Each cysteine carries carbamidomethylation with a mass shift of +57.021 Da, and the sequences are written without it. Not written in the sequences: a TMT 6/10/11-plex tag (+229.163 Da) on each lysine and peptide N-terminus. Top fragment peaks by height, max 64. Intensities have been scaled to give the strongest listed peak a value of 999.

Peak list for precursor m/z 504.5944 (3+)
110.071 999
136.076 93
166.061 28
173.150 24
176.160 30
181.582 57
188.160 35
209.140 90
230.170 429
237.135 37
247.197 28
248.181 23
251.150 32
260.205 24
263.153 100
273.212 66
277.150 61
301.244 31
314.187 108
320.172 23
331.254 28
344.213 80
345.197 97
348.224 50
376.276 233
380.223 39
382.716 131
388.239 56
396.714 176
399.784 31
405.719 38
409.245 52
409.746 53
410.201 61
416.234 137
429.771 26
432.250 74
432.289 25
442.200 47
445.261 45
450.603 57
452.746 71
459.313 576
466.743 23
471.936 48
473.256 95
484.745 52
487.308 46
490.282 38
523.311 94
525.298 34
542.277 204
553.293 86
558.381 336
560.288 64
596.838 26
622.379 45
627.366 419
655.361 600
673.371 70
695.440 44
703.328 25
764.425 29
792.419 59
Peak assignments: 376.276 (y1), 523.311 (y2), 622.379 (y3), 380.223 (y4++), 344.213 (b1), 473.256 (b2), 459.313 (y2-CH4SO), 558.381 (y3-CH4SO), 695.440 (y4-CH4SO), 348.224 (y4-CH4SO++), 542.277 (b3-H3PO4), 655.361 (b4-H3PO4), 792.419 (b5-H3PO4), 396.714 (b5-H3PO4++), 445.261 (a2), 471.936 (precursor-H3PO4+++), 110.071 (imm(H)), 230.170 (tag ion)
Best hit: NES(+79.97)IHVM(+15.99)K
Estimated probability: 0.99
PTMs: phosphorylation on S3 and oxidation on M7
Elemental formula: C56[13C]8H109N14[15N]2O21PS
Calculated monoisotopic mass: 1510.7621 Da
Precursor error: -0.5 ppm
Explained intensity: 60%
Organism: Plasmodium falciparum

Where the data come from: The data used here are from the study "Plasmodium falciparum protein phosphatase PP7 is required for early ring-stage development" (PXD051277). This one is from Plasmodium falciparum 3D7. Sample details: strain: 3D7 DiCre PP7-HA:loxP; material: schizonts (saponin-lysed parasite pellet); medium: RPMI 1640 with Albumax II in human erythrocytes; extract: SMOAC phosphopeptide enrichment, basic reversed-phase fractionation; tmt channels: vehicle (DMSO) vs rapamycin-induced PP7 disruption, 5 each; fraction: fraction 4. The protease here was trypsin. Data were collected with HCD fragmentation on Orbitrap Eclipse.